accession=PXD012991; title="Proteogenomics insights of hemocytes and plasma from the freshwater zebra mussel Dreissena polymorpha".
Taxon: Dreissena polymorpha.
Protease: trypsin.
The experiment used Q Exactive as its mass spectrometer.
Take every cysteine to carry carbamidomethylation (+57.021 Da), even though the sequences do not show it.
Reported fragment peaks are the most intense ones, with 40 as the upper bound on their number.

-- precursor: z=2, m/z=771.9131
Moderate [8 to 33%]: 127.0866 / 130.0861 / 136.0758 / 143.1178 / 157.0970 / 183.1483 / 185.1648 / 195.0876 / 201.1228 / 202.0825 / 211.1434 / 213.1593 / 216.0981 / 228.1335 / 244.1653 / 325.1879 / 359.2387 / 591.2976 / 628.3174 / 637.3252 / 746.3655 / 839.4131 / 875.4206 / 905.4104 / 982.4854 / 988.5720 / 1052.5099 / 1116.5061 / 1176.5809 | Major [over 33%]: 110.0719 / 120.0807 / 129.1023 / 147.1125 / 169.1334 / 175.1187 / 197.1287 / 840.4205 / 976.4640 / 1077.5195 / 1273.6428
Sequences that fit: {"GVLPVTTESNADALR": "very high"}
Calculated mass: 1541.8049 Da
Precursor error: +4.3 ppm
Explained intensity: 63%
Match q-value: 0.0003
Organism: Dreissena polymorpha
Measured neutral mass: 1541.812 Da
Fragment assignments:
175.1187: y1
359.2387: y3
746.3655: y7
875.4206: y8
976.4640: y9
1077.5195: y10
1176.5809: y11
1273.6428: y12
637.3252: y12^2
157.0970: b2
628.3174: y12-18^2
1052.5099: b11-17
129.1023: a2
169.1334: internal PV-28
183.1483: internal LP-28
185.1648: internal VL-28
197.1287: internal PV
201.1228: internal VT
202.0825: internal SN
211.1434: internal LP
213.1593: internal VL